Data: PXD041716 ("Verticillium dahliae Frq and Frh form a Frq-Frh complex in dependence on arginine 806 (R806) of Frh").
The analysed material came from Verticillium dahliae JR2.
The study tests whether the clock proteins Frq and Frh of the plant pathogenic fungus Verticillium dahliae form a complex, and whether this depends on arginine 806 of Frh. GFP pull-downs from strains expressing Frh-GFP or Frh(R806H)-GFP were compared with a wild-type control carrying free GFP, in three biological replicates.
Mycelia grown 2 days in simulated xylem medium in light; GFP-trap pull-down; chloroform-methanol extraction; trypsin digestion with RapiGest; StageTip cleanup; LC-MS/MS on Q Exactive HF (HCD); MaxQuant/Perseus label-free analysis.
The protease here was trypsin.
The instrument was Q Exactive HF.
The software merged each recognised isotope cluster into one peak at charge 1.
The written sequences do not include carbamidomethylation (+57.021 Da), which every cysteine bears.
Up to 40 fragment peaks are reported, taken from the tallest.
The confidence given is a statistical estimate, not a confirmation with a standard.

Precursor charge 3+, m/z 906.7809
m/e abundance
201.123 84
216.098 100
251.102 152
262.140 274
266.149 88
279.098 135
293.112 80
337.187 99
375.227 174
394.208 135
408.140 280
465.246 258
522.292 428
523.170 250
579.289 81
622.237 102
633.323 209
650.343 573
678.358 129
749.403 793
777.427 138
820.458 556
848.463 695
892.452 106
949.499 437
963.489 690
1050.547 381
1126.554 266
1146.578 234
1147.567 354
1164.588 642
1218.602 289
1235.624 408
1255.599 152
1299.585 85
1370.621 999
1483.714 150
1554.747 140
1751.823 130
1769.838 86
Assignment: APPAQGQVVDYEDLANTEAVQFLDK (confident)
PTMs: none | Elemental formula: C120H184N30O42 | Theoretical neutral mass: 2717.3184 Da | Explained intensity: 82% | Bond coverage: 16 of 24 | Residues the ladder does not order: A1-P3, G6-V9, A19-Q21, D24-K25
Ions assigned:
ion	m/z
internal NT	216.098
internal DY-CO	251.102
y(2)	262.140
b(3)	266.149
internal DY	279.098
internal YE	293.112
b(4)	337.187
y(3)	375.227
internal PPAQ	394.208
internal DYE	408.140
b(5)	465.246
y(4)	522.292
internal DYED	523.170
internal PPAQGQ	579.289
y(5)-NH3	633.323
y(7)	820.458
b(9)	848.463
y(8)	949.499
b(10)	963.489
y(9)	1050.547
b(11)	1126.554
y(10)-H2O	1146.578
y(10)-NH3	1147.567
y(10)	1164.588
y(11)-NH3	1218.602
y(11)	1235.624
b(12)	1255.599
b(13)	1370.621
b(14)	1483.714
b(15)	1554.747
b(17)-H2O	1751.823
b(17)	1769.838